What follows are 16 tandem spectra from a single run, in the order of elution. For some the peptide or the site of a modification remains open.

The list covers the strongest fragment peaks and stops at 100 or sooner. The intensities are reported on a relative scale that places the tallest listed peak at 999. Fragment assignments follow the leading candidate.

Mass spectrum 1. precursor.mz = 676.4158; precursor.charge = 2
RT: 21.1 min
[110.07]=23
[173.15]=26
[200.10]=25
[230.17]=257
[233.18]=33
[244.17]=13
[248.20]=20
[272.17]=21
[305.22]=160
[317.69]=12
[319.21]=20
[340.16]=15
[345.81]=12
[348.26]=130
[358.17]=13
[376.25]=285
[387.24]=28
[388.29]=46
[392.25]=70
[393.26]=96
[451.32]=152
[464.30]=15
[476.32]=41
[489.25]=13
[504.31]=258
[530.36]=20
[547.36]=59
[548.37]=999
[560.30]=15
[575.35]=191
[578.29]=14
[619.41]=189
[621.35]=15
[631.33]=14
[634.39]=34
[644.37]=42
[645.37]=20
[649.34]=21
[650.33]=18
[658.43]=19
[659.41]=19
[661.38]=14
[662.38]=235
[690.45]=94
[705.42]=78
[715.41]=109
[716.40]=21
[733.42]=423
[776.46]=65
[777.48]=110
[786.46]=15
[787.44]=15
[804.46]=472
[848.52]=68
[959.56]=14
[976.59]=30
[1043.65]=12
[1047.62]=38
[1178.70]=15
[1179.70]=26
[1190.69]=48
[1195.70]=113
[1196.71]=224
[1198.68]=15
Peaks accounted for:
  451.32 y(1)
  548.37 y(2)
  619.41 y(3)
  690.45 y(4)
  848.52 y(6)
  976.59 y(7)
  376.25 b(1)
  504.31 b(2)
  662.38 b(4)
  733.42 b(5)
  804.46 b(6)
  530.36 y(2)-H2O
  959.56 y(7)-NH3
  644.37 b(4)-H2O
  715.41 b(5)-H2O
  716.40 b(5)-NH3
  348.26 a(1)
  476.32 a(2)
  634.39 a(4)
  705.42 a(5)
  776.46 a(6)
  358.17 int. QSAA
  305.22 cleaved tag
Proposed peptides:
1) (tmtpro)-AQSAAAPK(tmtpro) (confidence 0.45)
2) (tmtpro)-AQASAPAK(tmtpro) (confidence 0.05)

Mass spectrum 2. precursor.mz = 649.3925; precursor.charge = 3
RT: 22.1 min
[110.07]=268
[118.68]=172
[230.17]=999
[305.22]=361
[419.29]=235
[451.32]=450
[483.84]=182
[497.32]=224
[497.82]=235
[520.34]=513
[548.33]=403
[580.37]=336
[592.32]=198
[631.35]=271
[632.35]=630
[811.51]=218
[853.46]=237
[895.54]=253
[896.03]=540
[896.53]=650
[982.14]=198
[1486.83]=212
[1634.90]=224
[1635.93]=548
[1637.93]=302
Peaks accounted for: no assignments
Proposed peptides: no confident match

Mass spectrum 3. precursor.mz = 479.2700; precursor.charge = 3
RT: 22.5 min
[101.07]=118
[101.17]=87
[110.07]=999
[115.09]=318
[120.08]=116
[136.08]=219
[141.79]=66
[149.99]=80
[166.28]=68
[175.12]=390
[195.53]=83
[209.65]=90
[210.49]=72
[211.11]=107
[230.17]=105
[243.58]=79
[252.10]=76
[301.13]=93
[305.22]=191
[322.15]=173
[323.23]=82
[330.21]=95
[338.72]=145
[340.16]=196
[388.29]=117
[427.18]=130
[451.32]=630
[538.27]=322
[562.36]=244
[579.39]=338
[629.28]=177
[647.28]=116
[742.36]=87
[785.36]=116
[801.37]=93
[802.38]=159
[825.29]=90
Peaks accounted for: no assignments
Proposed peptides: not identified

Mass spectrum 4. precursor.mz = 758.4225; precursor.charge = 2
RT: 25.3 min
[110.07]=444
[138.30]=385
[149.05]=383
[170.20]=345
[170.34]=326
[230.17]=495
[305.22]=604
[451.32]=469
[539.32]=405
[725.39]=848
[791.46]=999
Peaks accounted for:
  451.32 y(1)
  791.46 y(4)
  539.32 b(2)
  725.39 b(4)
  305.22 cleaved tag
Proposed peptides:
1) (tmtpro)-YAADPQDK(tmtpro) (confidence 0.60)

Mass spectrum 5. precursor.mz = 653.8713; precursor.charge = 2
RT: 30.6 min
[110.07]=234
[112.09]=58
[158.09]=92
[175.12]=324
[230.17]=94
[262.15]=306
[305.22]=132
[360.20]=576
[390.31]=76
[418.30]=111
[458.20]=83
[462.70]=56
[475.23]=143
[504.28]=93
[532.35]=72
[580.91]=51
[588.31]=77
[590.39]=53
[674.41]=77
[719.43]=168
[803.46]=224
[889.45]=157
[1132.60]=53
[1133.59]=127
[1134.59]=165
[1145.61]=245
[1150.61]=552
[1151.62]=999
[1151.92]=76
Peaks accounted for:
  175.12 y(1)
  262.15 y(2)
  504.28 y(4)
  889.45 y(8)
  418.30 b(1)
  532.35 b(2)
  674.41 b(4)
  803.46 b(5)
  1132.60 b(8)
  158.09 y(1)-NH3
  390.31 a(1)
  112.09 imm(R-NH3)
  305.22 cleaved tag
Proposed peptides:
1) (tmtpro)-INAAEIESR (confidence 0.90)

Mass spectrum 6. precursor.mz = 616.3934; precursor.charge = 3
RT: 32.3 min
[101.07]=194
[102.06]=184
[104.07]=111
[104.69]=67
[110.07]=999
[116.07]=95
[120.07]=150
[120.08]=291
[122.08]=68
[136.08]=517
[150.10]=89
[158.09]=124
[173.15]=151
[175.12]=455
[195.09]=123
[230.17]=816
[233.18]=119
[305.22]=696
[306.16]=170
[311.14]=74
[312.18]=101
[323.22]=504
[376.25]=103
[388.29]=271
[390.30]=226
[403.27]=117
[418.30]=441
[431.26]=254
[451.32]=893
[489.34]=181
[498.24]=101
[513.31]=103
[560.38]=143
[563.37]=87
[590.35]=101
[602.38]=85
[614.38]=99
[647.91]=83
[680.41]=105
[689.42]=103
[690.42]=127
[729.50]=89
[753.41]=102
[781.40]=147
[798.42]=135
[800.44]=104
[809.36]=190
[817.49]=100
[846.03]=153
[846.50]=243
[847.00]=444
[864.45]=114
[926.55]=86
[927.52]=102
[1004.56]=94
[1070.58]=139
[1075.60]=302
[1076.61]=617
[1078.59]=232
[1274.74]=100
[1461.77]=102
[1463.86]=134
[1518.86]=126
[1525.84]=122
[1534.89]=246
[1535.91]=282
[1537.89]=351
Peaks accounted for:
  451.32 y(1)
  418.30 b(1)
  489.34 b(2)
  560.38 b(3)
  689.42 b(4)
  817.49 b(5)
  690.42 b(7)-NH3^2
  390.30 a(1)
  101.07 imm(Q)
  102.06 imm(E)
  120.08 imm(F)
  305.22 cleaved tag
Proposed peptides:
1) (tmtpro)-LAAEQFK(tmtpro)K(tmtpro) (confidence 0.80)

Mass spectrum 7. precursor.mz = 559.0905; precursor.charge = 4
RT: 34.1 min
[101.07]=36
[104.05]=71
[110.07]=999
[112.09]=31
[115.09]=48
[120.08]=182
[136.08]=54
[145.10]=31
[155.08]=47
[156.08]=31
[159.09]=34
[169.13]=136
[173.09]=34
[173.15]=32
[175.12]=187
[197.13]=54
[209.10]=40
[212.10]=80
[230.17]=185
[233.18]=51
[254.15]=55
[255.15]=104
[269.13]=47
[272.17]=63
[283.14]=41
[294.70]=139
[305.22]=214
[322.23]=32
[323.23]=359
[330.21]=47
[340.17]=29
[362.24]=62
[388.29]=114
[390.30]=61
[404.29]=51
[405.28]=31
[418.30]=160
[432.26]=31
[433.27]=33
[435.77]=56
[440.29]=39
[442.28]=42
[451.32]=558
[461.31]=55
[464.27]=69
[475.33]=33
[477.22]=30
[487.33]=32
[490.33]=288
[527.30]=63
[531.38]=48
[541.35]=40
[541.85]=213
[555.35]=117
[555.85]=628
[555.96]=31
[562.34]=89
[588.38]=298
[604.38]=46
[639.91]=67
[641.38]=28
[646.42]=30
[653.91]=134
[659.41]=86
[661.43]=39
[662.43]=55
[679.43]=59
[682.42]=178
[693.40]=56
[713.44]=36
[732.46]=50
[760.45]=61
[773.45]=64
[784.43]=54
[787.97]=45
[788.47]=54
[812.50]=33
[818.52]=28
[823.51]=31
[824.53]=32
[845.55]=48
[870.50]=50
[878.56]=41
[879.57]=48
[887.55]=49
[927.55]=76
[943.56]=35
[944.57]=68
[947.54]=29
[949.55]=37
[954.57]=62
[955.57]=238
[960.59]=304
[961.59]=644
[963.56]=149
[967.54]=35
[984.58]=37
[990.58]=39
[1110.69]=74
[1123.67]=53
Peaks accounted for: no assignments
Proposed peptides: no confident match

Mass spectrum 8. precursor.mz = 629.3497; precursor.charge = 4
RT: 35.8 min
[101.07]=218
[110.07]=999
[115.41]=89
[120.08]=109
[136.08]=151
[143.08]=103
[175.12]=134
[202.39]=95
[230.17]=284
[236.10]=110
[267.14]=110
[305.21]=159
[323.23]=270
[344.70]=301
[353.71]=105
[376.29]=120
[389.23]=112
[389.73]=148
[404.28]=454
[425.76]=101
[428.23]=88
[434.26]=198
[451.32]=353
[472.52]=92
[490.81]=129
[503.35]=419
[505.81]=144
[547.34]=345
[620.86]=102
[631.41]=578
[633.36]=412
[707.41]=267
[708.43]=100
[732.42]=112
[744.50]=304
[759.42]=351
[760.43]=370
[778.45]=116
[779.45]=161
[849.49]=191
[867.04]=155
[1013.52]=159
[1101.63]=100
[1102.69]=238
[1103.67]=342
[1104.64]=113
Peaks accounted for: no assignments
Proposed peptides: not identified

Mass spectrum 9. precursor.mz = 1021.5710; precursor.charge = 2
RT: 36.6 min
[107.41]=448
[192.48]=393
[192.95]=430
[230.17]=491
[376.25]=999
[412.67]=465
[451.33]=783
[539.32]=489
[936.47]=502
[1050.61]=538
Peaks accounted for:
  1050.61 y(7)
  376.25 b(1)
  539.32 b(2)
Proposed peptides:
1) (tmtpro)-AYGPGIEPTGNMVK(tmtpro) (confidence 0.60)

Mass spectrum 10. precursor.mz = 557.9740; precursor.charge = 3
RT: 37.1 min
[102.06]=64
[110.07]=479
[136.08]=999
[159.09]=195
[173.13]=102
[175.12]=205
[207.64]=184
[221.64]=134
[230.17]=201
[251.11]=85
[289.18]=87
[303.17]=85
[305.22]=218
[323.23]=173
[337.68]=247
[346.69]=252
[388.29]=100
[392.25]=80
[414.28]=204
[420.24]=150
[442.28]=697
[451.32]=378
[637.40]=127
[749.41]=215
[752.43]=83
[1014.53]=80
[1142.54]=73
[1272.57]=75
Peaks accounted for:
  451.32 y(1)
  637.40 y(2)
  752.43 y(3)
  442.28 b(1)
  221.64 b(1)^2
  303.17 b(2)^2
  346.69 b(3)^2
  337.68 b(3)-H2O^2
  414.28 a(1)
  251.11 int. YS
  110.07 imm(H)
  136.08 imm(Y)
  159.09 imm(W)
  305.22 cleaved tag
Proposed peptides:
1) (tmtpro)-HYSLDDWK(tmtpro) (confidence 0.75)

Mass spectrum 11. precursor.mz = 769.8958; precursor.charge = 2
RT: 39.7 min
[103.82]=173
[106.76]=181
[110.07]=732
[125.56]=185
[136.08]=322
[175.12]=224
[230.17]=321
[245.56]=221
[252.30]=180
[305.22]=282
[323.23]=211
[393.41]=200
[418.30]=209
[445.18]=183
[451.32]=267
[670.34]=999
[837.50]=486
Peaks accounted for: no assignments
Proposed peptides: no confident match

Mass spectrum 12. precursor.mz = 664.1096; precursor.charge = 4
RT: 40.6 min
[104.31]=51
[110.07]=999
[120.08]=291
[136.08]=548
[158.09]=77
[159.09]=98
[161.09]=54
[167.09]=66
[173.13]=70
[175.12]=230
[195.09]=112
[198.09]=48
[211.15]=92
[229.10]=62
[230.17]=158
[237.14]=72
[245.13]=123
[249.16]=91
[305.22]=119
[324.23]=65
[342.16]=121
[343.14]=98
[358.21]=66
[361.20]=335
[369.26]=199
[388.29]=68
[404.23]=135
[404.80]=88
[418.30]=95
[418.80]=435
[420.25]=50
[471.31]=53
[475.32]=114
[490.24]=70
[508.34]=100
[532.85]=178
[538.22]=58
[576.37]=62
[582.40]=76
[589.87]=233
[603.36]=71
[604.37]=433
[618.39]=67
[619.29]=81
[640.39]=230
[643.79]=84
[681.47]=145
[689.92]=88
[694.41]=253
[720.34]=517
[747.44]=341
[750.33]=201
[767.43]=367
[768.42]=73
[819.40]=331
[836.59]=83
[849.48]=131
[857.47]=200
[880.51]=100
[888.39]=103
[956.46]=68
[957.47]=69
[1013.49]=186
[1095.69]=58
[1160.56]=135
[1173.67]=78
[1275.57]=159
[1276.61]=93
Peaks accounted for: no assignments
Proposed peptides: none found

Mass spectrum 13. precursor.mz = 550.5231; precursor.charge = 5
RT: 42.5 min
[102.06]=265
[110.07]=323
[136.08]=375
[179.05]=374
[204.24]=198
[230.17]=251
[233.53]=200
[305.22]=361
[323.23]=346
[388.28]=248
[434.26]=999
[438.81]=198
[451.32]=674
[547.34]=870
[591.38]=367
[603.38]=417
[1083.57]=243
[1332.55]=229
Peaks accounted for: no assignments
Proposed peptides: unknown

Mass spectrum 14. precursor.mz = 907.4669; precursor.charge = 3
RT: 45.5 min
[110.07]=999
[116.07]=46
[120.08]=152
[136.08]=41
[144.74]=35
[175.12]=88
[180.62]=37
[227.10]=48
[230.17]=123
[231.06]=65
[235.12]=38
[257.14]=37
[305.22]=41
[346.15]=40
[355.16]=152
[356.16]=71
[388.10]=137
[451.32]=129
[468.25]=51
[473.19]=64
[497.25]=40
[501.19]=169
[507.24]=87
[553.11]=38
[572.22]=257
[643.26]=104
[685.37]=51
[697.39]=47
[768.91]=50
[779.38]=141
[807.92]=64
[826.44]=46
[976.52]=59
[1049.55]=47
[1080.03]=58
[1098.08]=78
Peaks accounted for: no assignments
Proposed peptides: unidentified

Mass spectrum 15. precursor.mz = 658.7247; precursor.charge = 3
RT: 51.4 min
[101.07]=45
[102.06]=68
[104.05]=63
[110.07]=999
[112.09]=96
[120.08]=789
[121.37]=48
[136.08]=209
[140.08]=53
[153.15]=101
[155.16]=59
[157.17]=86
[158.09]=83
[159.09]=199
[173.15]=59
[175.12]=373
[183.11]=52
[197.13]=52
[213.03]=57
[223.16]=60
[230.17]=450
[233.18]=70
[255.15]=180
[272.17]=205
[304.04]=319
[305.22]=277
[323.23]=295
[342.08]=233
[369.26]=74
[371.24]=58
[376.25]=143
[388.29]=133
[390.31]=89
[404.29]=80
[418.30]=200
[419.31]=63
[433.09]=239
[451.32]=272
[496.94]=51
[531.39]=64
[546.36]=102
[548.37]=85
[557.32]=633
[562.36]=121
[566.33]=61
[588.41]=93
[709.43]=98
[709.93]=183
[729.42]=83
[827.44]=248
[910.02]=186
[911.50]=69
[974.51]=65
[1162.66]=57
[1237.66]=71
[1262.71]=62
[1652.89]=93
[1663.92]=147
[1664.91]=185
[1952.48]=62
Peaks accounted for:
  175.12 y(1)
  272.17 y(2)
  371.24 y(3)
  557.32 y(4)
  1237.66 y(10)
  369.26 b(1)^2
  709.43 b(7)^2
  158.09 y(1)-NH3
  255.15 y(2)-NH3
  112.09 imm(R-NH3)
  120.08 imm(F)
  159.09 imm(W)
  305.22 cleaved tag
Proposed peptides:
1) (tmtpro)-K(tmtpro)FTFGLDWVPR (confidence 0.75)

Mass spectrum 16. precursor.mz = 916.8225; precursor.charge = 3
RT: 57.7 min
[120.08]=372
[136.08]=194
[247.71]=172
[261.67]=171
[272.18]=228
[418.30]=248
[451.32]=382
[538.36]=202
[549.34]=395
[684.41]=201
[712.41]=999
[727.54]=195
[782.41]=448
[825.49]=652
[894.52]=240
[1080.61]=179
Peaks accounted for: no assignments
Proposed peptides: unassigned

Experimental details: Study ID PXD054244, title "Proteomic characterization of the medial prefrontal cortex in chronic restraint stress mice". Species sampled: Mus musculus. Conditions of this sample: material: medial prefrontal cortex. Digested with trypsin. Tandem mass spectra were obtained on Orbitrap Fusion Lumos.